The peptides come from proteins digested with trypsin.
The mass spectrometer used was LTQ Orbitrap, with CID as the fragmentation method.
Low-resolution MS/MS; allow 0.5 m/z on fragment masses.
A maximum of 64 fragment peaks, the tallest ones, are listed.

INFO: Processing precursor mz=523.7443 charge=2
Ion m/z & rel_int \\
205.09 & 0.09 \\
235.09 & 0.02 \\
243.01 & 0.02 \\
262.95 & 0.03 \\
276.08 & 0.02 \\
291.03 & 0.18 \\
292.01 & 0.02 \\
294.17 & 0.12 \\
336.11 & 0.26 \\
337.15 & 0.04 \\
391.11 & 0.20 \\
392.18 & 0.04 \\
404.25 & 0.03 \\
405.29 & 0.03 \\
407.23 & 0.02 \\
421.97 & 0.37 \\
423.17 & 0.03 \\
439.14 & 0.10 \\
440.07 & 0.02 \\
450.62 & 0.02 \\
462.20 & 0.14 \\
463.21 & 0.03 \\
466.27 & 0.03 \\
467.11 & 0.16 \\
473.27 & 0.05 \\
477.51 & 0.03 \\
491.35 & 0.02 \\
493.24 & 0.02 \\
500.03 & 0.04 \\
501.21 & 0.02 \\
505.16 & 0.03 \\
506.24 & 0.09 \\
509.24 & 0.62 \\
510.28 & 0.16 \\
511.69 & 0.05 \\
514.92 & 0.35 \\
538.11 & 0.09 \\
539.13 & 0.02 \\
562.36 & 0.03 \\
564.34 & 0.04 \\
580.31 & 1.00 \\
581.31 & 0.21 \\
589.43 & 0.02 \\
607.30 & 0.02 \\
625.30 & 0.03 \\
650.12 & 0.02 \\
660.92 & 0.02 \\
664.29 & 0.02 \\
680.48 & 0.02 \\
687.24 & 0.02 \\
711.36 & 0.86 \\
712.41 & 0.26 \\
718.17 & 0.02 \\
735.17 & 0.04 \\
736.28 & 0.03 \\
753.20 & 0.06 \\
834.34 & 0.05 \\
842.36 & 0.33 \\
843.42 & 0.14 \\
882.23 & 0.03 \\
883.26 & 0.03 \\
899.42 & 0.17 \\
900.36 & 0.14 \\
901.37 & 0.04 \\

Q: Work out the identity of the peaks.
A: 294.17 y2 +FK, 509.24 y4 +SQ, 580.31 y5 +A, 711.36 y6 +M, 842.36 y7 +M, 421.97 y7^2, 899.42 y8 +G, 205.09 b2 +FG, 336.11 b3 +M, 467.11 b4 +M, 538.11 b5 +A, 625.30 b6 +S, 753.20 b7 +Q, 900.36 b8 +F, 404.25 y3-H2O, 562.36 y5-H2O, 607.30 b6-H2O, 735.17 b7-H2O, 883.26 b8-NH3, 439.14 a4, 514.92 p-H2O^2, 510.28 y4 iso1, 539.13 b5 iso1, 581.31 y5 iso1, 712.41 y6 iso1, 843.42 y7 iso1, 901.37 b8 iso1

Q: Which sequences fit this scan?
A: FGMMASQFK (almost certain)

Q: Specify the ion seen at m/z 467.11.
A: m/z 467.11 = b4; the first 4 residues (FGMM), charge 1+.

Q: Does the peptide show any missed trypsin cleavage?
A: Missed cleavages: none.

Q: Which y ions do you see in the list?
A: y2, y4, y5, y6, y7 and y8.